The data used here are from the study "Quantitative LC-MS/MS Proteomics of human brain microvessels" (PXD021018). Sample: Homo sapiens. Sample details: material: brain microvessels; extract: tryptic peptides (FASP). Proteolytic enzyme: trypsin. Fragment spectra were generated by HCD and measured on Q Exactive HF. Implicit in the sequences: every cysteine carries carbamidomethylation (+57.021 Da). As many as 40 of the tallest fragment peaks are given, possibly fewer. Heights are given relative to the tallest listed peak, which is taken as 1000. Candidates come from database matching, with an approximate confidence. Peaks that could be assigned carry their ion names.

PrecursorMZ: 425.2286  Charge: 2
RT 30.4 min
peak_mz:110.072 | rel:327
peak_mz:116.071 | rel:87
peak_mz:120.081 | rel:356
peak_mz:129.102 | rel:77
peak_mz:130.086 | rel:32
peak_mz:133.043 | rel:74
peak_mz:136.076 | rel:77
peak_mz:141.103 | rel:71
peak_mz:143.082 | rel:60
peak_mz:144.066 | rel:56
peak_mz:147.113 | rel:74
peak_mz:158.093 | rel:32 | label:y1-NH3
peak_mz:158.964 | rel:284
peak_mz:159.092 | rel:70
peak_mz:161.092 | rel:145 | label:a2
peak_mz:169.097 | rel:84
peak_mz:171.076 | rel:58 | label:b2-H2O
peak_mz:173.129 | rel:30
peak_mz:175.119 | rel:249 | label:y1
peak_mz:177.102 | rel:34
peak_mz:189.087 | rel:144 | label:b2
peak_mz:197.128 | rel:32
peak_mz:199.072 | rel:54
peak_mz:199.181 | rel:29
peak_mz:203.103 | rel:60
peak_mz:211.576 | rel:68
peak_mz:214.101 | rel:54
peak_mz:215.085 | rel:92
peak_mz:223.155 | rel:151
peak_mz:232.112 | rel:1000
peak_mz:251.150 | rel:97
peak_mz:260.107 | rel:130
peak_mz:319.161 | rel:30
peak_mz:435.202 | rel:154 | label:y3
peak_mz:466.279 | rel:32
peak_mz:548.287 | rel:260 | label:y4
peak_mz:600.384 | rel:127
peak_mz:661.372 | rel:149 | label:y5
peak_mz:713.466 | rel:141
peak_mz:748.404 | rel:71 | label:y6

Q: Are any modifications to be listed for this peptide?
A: Modifications to report: none.

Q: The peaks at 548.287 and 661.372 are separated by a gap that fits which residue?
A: Between the peaks lies a gap of 113.085, matching leucine or isoleucine (L/I), for which the residue mass is 113.084.

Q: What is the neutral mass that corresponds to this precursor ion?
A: In daltons, 848.443, from (m/z − 1.00728) × 2.

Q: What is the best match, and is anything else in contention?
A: TSLLMER
Confidence: 0.99
Close rivals: -

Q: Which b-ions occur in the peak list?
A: b2.

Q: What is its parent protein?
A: Tubulin alpha chain-like 3 (TUBAL3, A6NHL2), residues 157 to 163; it is shared, with other genes numbering 5.

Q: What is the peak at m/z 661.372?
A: m/z 661.372 is due to y5, that is, the last 5 residues (LLMER), charge 1+.

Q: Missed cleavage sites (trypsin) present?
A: No site was missed.